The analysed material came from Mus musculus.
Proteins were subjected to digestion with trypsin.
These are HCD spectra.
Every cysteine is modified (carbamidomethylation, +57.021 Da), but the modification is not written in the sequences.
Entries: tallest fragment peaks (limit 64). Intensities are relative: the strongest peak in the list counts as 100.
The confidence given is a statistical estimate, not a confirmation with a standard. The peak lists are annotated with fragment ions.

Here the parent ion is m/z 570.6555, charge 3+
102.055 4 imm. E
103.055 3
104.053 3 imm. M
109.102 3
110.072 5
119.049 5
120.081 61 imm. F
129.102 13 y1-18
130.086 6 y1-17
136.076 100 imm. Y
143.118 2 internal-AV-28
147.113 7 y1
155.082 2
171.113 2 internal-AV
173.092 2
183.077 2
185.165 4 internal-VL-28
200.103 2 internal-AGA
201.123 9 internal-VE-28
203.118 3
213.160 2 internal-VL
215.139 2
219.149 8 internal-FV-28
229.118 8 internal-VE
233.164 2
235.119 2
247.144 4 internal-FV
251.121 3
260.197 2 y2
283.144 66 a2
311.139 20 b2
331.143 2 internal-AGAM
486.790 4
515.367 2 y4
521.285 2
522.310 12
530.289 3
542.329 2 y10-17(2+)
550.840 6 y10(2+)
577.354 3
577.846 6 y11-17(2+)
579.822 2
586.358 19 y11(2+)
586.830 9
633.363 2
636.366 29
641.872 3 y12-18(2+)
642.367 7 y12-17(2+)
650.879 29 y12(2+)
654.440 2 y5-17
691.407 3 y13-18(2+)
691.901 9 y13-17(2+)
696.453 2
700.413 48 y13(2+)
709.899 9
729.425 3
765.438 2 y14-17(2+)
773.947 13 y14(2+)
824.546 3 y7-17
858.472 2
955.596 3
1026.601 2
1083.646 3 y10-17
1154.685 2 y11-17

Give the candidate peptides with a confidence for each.
YFVEAGAMAVRRVLK
Confidence: 0.99

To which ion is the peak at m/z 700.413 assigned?
m/z 700.413 is due to y13(2+), that is, the last 13 residues (VEAGAMAVRRVLK), charge 2+.

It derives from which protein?
T-complex protein 1 subunit alpha (Tcp1, P11983), residues 299 to 313; it is shared, with other genes numbering 1.

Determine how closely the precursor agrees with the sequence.
Calculated m/z: 570.6555; error: 0.0 ppm.